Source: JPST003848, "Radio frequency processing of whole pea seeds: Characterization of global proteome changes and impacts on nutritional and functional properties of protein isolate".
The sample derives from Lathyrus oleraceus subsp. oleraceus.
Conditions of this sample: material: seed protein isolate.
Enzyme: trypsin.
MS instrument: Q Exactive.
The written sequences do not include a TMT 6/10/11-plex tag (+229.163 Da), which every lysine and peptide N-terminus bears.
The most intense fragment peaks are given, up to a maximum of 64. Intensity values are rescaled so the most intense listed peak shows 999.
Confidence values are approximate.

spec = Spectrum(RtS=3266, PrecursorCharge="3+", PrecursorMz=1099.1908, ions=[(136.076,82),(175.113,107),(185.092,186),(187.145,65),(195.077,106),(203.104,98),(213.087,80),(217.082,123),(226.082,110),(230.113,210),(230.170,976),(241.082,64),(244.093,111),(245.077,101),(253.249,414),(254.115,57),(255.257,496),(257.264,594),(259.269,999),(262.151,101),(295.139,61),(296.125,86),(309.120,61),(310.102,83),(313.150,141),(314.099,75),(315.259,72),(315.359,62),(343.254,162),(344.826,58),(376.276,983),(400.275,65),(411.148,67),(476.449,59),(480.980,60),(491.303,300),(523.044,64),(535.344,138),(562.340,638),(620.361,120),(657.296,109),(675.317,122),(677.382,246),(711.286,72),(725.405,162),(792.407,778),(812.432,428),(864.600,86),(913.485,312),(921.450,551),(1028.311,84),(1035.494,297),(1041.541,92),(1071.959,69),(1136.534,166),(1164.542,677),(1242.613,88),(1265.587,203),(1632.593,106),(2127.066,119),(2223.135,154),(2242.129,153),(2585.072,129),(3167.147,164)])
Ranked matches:
1) LGYGGDENETTQTTIDESNQTSYADK (99%)
PTMs: only the fixed ones
Monoisotopic mass: 3294.5417 Da
Bonds covered: 17 of 25
Organism: Pisum sativum
Explained peaks:
136.08	Imm-Y
185.09	int(TT-H2O)
203.10	int(TT)
217.08	int(ES)
226.08	int(EN-H2O)
230.11	int(TQ)
230.17	cleaved tag
244.09	int(EN)
245.08	int(DE)
315.26	a1
343.25	b1
376.28	y1
400.28	b2
491.30	y2
535.34	a3
562.34	y3
620.36	b4
677.38	b5
725.41	y4
792.41	b6
812.43	y5
913.49	y6
921.45	b7
1035.49	b8
1041.54	y7
1136.53	a9
1164.54	b9
1242.61	y9
1265.59	b10